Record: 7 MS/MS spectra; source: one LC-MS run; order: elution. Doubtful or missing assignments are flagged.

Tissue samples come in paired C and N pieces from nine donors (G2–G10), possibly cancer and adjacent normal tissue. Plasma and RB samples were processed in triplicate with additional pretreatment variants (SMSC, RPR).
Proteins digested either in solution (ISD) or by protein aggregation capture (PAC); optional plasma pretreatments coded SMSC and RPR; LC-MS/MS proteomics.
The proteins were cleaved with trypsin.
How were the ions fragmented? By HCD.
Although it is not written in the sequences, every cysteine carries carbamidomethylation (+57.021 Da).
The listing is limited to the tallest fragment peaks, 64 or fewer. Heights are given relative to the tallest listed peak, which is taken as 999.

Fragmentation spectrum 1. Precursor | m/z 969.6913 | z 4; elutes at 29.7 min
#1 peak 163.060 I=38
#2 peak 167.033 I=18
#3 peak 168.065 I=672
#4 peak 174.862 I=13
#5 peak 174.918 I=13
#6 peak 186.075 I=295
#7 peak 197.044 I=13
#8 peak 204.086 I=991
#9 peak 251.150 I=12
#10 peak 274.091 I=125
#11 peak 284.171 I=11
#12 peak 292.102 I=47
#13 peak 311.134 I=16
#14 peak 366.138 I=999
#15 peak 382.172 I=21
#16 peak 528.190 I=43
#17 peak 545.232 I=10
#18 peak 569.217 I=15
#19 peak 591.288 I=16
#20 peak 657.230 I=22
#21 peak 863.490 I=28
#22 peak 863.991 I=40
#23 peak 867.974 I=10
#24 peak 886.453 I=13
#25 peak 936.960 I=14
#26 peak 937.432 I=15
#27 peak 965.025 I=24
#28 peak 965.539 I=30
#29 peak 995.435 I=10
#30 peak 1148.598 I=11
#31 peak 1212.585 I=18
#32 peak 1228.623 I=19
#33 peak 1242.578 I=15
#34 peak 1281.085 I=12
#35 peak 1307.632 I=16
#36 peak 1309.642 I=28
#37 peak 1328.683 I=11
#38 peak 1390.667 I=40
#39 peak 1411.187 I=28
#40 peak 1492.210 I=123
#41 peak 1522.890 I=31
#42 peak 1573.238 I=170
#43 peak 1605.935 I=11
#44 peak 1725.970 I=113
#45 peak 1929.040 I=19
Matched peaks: no ion series assigned
Proposed sequence: unidentified

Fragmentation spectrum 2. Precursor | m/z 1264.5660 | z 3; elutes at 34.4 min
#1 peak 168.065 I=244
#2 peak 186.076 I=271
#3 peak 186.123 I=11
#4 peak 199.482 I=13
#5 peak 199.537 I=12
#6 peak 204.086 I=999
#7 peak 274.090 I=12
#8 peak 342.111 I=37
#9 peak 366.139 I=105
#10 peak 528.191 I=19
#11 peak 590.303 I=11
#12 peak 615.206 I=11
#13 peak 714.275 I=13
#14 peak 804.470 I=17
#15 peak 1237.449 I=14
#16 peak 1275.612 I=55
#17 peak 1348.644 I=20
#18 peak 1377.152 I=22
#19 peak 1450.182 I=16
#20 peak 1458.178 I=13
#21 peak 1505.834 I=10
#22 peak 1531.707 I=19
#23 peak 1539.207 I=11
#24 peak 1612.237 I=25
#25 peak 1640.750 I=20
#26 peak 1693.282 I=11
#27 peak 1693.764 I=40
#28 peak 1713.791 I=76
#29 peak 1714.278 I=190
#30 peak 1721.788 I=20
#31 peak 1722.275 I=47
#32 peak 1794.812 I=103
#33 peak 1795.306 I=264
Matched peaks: no ion series assigned
Proposed sequence: unassigned

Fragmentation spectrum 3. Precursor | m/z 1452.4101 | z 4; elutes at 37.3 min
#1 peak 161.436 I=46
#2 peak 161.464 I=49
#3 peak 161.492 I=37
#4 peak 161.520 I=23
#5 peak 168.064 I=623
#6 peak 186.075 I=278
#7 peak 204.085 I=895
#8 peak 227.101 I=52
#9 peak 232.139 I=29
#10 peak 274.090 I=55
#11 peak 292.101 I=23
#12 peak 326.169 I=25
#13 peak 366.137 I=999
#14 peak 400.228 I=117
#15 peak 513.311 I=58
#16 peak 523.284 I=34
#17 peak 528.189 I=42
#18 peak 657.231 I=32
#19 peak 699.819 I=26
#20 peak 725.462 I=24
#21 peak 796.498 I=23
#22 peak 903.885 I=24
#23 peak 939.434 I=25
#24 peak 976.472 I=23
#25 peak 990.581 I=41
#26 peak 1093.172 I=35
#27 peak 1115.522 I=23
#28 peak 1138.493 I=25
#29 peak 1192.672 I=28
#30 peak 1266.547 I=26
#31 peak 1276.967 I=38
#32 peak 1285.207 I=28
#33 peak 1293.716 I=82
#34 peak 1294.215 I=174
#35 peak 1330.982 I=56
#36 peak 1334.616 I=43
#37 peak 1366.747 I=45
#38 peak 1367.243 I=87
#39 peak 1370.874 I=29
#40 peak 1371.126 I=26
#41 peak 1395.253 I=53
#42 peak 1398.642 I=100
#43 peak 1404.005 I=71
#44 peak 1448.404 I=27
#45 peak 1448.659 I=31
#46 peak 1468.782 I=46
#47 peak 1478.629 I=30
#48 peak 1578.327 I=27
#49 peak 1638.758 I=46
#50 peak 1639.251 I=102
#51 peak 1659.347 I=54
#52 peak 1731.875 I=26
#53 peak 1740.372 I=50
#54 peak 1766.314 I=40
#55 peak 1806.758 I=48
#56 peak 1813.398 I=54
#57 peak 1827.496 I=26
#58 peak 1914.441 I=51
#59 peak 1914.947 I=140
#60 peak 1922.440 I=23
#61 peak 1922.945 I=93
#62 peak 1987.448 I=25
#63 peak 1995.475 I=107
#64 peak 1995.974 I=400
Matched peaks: no ion series assigned
Proposed sequence: unknown

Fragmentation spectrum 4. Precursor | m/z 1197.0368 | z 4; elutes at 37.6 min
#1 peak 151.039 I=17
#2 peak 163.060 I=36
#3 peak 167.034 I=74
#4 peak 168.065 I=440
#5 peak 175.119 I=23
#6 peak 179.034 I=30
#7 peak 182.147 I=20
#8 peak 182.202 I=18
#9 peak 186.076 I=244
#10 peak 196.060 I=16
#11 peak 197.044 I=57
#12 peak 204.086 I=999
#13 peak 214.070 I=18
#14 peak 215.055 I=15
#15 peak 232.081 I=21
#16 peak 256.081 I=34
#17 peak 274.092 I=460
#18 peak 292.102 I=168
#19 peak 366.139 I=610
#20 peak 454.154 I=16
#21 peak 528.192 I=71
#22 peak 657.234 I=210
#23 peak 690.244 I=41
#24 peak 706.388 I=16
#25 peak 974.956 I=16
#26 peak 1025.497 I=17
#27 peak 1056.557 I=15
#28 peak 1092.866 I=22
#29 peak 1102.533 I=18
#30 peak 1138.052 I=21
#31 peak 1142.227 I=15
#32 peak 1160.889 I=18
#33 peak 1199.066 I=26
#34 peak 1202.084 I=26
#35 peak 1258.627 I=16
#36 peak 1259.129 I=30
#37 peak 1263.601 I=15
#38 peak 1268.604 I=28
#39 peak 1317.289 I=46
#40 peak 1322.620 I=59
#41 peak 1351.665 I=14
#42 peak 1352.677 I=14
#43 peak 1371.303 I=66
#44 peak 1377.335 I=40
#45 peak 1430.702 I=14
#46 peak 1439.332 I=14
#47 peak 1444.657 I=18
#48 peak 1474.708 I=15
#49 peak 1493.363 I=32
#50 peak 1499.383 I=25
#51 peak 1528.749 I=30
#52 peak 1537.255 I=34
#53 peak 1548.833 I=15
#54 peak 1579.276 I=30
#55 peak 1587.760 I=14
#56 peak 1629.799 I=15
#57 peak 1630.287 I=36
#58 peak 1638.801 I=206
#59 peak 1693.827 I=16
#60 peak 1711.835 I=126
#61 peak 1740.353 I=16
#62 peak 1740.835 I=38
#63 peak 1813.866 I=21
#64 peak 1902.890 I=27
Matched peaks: 168.065: HexNAc-2H2O, 175.119: y1+, 186.076: HexNAc-H2O, 204.086: HexNAc, 366.139: HexHexNAc, 528.192: Hex2HexNAc, 706.388: y6+, 974.956: y17++, 1056.557: y9-NH3+, 1092.866: Y1+++, 1102.533: y20++, 1138.052: y21++, 1202.084: y22++, 1258.627: y23++, 1259.129: y23++ isotope, 1268.604: Y4+++, 1322.620: Y5+++, 1351.665: y24++, 1430.702: y26++, 1537.255: Y0++, 1638.801: Y1++, 1711.835: Y1+Fuc++
Proposed sequence: VNGTWLQAGVVSWGEGCAQPNRPGIYTR with an N-glycan of about 1712 Da, composition not settled [very likely]

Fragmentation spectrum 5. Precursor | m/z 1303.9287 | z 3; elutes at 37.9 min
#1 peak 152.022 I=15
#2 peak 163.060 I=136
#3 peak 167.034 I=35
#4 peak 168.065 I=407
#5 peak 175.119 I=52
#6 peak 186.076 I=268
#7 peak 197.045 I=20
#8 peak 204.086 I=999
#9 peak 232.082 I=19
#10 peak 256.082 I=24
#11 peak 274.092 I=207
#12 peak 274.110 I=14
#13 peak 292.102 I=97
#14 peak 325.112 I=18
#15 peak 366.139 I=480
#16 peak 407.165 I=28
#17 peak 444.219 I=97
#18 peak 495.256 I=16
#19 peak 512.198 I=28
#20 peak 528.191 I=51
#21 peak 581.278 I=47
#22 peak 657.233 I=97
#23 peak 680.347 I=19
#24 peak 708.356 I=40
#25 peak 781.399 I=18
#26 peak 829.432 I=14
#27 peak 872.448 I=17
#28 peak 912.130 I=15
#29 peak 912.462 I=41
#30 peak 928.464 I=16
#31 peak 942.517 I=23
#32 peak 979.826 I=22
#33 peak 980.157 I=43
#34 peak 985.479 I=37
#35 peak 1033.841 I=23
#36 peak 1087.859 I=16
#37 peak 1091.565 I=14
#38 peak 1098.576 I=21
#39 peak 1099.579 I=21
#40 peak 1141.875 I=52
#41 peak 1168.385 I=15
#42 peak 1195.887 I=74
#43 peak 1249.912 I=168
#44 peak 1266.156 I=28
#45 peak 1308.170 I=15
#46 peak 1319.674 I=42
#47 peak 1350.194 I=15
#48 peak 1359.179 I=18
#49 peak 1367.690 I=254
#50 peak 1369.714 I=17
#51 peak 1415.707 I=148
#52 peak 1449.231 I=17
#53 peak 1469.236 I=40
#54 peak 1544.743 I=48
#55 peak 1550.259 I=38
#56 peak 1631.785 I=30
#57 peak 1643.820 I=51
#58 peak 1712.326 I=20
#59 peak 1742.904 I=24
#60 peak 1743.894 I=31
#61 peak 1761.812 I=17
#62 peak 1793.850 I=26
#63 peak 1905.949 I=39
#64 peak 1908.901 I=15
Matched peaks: 168.065: HexNAc-2H2O, 175.119: y1+, 186.076: HexNAc-H2O, 204.086: HexNAc, 366.139: HexHexNAc, 407.165: internal-HPGD, 444.219: y4+, 495.256: b5-H2O+, 528.191: Hex2HexNAc, 581.278: y5+, 680.347: y6+, 708.356: y13++, 781.399: y7+, 912.130: Y1+++, 912.462: Y1+++ isotope, 928.464: y8+, 979.826: Y2+++, 980.157: Y2+++ isotope, 985.479: y9+, 1033.841: Y3+++, 1087.859: Y4+++, 1098.576: y10+, 1099.579: y10+ isotope, 1141.875: Y5+++, 1266.156: Y0++, 1367.690: Y1++, 1415.707: y13+, 1469.236: Y2++, 1544.743: y14+, 1550.259: Y3++, 1643.820: y15+, 1905.949: y17+
Proposed sequence: LPNSTIYVVEPGYLGFTVHPGDR with an N-glycan of about 1378 Da, composition not settled [very likely]

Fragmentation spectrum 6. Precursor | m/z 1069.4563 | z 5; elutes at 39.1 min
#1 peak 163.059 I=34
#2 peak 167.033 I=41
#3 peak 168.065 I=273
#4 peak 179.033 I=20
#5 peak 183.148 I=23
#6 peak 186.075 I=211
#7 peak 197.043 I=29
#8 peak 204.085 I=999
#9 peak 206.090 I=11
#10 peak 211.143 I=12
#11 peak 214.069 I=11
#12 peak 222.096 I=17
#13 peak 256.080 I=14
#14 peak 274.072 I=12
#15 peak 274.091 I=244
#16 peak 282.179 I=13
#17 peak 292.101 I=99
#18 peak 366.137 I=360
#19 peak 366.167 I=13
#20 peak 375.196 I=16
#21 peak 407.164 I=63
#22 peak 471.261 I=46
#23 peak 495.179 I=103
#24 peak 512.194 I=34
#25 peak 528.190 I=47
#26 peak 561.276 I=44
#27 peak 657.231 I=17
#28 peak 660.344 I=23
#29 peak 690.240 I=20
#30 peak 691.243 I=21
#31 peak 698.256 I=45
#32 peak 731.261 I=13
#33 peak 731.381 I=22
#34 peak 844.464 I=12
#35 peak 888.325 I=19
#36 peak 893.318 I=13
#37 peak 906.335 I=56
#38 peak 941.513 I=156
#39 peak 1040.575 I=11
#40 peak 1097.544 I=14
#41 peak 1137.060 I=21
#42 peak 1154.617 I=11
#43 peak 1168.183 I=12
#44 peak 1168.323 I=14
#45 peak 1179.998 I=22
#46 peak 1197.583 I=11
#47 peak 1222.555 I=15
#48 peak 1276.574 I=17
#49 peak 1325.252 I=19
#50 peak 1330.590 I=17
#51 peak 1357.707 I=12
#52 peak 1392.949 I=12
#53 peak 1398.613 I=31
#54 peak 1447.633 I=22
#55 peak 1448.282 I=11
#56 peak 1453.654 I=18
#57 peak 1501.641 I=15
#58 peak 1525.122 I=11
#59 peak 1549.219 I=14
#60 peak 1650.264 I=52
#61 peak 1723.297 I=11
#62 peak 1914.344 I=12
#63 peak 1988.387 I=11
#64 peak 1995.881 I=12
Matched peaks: 168.065: HexNAc-2H2O, 183.148: internal-PI-CO, 186.075: HexNAc-H2O, 204.085: HexNAc, 211.143: internal-PI, 274.091: NeuAc-H2O, 282.179: internal-PIA, 292.101: NeuAc, 366.137: HexHexNAc, 375.196: y4+, 471.261: y9++, 512.194: HexHexNAcFuc, 528.190: Hex2HexNAc, 561.276: y5+, 657.231: HexHexNAcNeuAc, 660.344: y6+, 691.243: b5+, 731.381: y7+, 844.464: y8+, 888.325: b7-H2O+, 906.335: b7+, 941.513: y9+, 1040.575: y10+, 1154.617: y11+, 1168.183: Y2+++, 1650.264: Y1++, 1723.297: Y1+Fuc++
Proposed sequence: M(ox)HYDQSQPPYYNVTAMNVPIAVWNGGK with an N-glycan of about 2247 Da, composition not settled [very likely]

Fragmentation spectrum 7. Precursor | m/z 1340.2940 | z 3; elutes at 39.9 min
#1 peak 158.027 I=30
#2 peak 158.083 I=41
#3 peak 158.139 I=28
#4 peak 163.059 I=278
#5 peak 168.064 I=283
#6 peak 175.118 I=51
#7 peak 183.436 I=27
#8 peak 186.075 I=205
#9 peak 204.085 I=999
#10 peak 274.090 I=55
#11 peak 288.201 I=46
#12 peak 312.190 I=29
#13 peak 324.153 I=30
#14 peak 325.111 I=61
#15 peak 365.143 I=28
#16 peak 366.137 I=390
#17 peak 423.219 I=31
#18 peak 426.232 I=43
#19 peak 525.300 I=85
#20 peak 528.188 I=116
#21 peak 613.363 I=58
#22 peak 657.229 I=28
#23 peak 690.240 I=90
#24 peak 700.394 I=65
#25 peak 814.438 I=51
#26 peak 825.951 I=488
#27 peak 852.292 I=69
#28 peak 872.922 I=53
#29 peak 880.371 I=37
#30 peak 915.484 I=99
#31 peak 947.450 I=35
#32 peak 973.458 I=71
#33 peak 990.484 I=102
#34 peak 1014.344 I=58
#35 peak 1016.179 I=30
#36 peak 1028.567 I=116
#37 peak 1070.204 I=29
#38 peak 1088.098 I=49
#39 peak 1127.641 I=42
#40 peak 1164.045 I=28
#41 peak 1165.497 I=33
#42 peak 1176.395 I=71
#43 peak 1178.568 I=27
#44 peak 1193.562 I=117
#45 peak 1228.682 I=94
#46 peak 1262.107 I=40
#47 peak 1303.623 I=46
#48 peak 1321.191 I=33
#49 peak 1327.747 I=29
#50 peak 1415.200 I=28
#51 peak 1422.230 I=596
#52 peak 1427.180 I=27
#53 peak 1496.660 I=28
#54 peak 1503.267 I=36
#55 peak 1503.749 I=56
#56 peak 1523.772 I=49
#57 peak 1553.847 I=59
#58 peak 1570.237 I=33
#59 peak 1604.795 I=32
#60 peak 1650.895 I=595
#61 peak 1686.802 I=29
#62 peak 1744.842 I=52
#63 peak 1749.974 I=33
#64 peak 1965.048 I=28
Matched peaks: 168.064: HexNAc-2H2O, 175.118: y1+, 186.075: HexNAc-H2O, 204.085: HexNAc, 288.201: y2+, 312.190: internal-TPI, 324.153: internal-PPE, 365.143: b3+, 366.137: HexHexNAc, 423.219: internal-VPPE, 426.232: internal-PITN, 525.300: internal-PITNV, 528.188: Hex2HexNAc, 613.363: y5+, 700.394: y6+, 814.438: y7+, 825.951: y15++, 915.484: y8+, 973.458: b9-NH3+, 990.484: b9+, 1016.179: Y2+++, 1028.567: y9+, 1070.204: Y3+++, 1088.098: y20++, 1127.641: y10+, 1228.682: y11+, 1327.747: y12+, 1422.230: Y1++, 1523.772: Y2++, 1553.847: y14+, 1604.795: Y3++, 1650.895: y15+, 1749.974: y16+, 1965.048: y18+
Proposed sequence: SNYTPITNVPPEVTVLTNSPVELR carrying about 1378 Da of N-glycan of unsettled composition [very likely]